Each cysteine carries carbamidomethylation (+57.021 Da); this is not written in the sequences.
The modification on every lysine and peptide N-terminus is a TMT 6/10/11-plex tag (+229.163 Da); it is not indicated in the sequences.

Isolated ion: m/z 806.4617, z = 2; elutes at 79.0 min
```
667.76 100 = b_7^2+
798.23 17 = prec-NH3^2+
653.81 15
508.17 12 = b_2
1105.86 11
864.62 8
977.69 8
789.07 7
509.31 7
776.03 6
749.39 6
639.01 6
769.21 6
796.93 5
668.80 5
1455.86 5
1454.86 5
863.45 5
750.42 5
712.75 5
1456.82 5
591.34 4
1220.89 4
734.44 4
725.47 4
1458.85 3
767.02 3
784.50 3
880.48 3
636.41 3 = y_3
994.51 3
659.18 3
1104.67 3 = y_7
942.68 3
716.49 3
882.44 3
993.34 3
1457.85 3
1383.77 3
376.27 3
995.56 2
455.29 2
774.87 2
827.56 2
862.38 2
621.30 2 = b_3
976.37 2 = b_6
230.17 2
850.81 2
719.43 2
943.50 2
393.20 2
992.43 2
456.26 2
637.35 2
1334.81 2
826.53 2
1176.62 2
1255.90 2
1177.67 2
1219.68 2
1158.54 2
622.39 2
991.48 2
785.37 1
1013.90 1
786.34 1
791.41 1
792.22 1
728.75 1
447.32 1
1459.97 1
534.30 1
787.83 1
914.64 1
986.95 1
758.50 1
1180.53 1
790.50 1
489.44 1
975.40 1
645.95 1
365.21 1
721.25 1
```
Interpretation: YDLQNLKPY, 0.85; or YDLQLNKPY, 0.15
These differ by one swap of neighbours.
Molecular formula: C70[13C]8H120N14[15N]2O20 | Calculated monoisotopic mass: 1610.9074 Da | Bonds covered: 4 of 8 | Protein match: Receptor-type tyrosine-protein phosphatase C (PTPRC, P08575)

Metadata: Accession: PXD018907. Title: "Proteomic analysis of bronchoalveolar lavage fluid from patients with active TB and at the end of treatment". The sample comes from Homo sapiens. BALF supernatant filtered, concentrated, albumin/IgG depleted, acetone precipitated, FASP trypsin digestion, TMT 10-plex labelling, pooled, C18 StageTip high-pH fractionation (10 fractions); nanoLC C18, Orbitrap Fusion Lumos, positive DDA SPS-MS3. Conditions of this sample: material: bronchoalveolar lavage fluid supernatant; mixed groups: active TB pretreatment and end of treatment in one TMT set; extract: albumin and IgG depleted, C18 StageTip fractionated peptides; fraction: fraction 7. Protease: trypsin. Run on Orbitrap Fusion Lumos, fragmented with CID. Fragment masses are of low resolution, good to about 0.5 m/z.